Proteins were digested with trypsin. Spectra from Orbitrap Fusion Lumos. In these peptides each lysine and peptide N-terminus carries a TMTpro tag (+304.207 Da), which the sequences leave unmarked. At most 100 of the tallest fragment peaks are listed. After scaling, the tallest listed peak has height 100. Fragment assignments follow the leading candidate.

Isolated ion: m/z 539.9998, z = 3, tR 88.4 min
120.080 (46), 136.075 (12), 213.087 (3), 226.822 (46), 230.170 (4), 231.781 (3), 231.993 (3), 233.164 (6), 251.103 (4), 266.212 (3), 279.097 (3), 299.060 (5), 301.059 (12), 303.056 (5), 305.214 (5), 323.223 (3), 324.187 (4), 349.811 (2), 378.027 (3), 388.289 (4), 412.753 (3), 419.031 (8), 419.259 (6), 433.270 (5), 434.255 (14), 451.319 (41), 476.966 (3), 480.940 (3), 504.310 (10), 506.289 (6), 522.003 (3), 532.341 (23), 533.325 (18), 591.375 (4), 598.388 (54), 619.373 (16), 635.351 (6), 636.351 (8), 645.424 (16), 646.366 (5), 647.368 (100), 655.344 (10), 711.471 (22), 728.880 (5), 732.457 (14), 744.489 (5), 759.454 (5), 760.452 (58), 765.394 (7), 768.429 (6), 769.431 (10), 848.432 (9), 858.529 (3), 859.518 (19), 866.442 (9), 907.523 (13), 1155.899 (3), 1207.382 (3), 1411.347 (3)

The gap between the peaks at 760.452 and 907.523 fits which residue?
The residue matching the gap of 147.071 is phenylalanine (F), residue mass 147.068.

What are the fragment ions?
451.319 = y_1 +K | 598.388 = y_2 +F | 711.471 = y_3 +L | 434.255 = b_1 +E | 533.325 = b_2 +V | 647.368 = b_3 +N | 760.452 = b_4 +L | 907.523 = b_5 +F | 619.373 = a_3 | 732.457 = a_4 | 120.080 = imm F | 305.214 = whole tag

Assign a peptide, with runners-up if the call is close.
EVNLFLFK
Certainty: confident
Not ruled out: n/a